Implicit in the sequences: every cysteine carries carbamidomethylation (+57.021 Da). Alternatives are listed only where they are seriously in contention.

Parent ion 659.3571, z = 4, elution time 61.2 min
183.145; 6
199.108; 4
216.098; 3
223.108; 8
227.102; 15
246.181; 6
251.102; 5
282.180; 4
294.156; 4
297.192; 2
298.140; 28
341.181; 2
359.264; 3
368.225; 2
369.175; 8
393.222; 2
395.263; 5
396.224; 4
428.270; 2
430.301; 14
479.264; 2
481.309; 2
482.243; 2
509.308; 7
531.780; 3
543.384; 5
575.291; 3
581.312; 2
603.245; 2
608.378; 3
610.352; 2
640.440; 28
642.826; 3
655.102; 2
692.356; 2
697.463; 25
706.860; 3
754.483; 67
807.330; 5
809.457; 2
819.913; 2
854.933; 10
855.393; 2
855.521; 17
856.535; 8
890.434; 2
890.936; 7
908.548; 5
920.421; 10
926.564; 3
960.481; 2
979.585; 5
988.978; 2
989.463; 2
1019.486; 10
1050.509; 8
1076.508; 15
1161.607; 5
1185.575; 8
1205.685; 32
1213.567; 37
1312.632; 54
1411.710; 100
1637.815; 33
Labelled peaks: y2 +VK at 246.181, y3 +L at 359.264, y4 +A at 430.301, y5 +I at 543.384, y6 +P at 640.440, y7 +G at 697.463, y8 +G at 754.483, y9 +T at 855.521, y9++ at 428.270, y10 +A at 926.564, b2 +YS at 251.102, b6 at 603.245, b8 +GF at 807.330, b9 +I at 920.421, b10 +V at 1019.486, b11 +G at 1076.508, b12 +H at 1213.567, b13 +V at 1312.632, b14 +V at 1411.710, b16 +PE at 1637.815, b17++ +A at 854.933, b18++ +A at 890.434, y10-H2O at 908.548, y11-H2O at 979.585, y13-H2O at 1205.685, b20-H2O++ at 960.481, b21-H2O++ at 988.978, a2 at 223.108, a12 at 1185.575, precursor-NH3++++ at 655.102, int PE-CO at 199.108, int SGA at 216.098, int PE at 227.102, int PIA at 282.180, int VGH at 294.156, int PEA at 298.140, int PEAA at 369.175, int VGHV at 393.222, int PIAL at 395.263
Peptide: YSGASHGFIVGHVVPEAATGGPIALVK, 0.99
Modified residues: none; Chemical formula: C121H188N32O34; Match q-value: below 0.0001; Taxon: Sordaria macrospora; Measured neutral mass: 2633.399 Da; Residues whose order the peaks leave open: Y1-S2, G3-H6, G7-F8, P15-E16, V26-K27

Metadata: Organism(s): Sordaria macrospora. The sample: strain: R19027 (wild type); genotype: wild type; genome: PRJNA391581; material: mycelium; time: 7 days; medium: BMM liquid medium; method: trypsin digestion, pH 8. Proteolysis: trypsin.